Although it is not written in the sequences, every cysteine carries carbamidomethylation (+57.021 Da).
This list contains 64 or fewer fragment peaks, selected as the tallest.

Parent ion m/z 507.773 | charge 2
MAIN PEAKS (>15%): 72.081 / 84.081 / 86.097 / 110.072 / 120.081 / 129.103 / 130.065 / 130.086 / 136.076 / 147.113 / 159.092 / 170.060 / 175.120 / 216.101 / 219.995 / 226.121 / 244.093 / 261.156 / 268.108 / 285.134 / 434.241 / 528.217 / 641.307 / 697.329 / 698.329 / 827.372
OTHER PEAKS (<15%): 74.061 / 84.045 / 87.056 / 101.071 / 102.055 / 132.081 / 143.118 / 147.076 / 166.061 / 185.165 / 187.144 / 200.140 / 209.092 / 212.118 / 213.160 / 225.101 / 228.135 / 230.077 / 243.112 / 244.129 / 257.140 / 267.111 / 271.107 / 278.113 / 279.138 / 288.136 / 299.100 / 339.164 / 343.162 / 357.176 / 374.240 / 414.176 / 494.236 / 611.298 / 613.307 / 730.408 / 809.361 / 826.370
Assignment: FHENIINK
Match confidence: 99%
Mods: none | Chemical formula: C46H71N13O13 | Bonds covered: 7 of 7 | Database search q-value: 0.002 | Stretches of unproven order: none
Labelled peaks:
| m/z | ion |
|---|---|
| 84.05 | immonium E-H2O |
| 84.08 | immonium K-NH3 |
| 86.10 | immonium L/I |
| 87.06 | immonium N |
| 102.06 | immonium E |
| 110.07 | immonium H |
| 120.08 | immonium F |
| 129.10 | y1-H2O |
| 130.09 | y1-NH3 |
| 147.11 | y1 |
| 244.13 | y2-NH3 |
| 257.14 | a2 |
| 261.16 | y2 |
| 285.13 | b2 |
| 339.16 | internal ENI-H2O |
| 357.18 | internal ENI |
| 374.24 | y3 |
| 414.18 | b3 |
| 434.24 | y7++ |
| 494.24 | internal HENI |
| 528.22 | b4 |
| 613.31 | a5 |
| 641.31 | b5 |
| 730.41 | y6 |

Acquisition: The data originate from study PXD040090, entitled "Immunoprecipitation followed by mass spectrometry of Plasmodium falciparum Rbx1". The biological source of the sample is Plasmodium falciparum 3D7. Sample details: genotype: episomal PfRbx1-myc expression; treatment: Myc-Trap immunoprecipitation; extract: anti-Myc immunoprecipitate eluate. Peptides were produced with trypsin as the protease. Peptides were fragmented with HCD and the spectra were recorded on Q Exactive HF.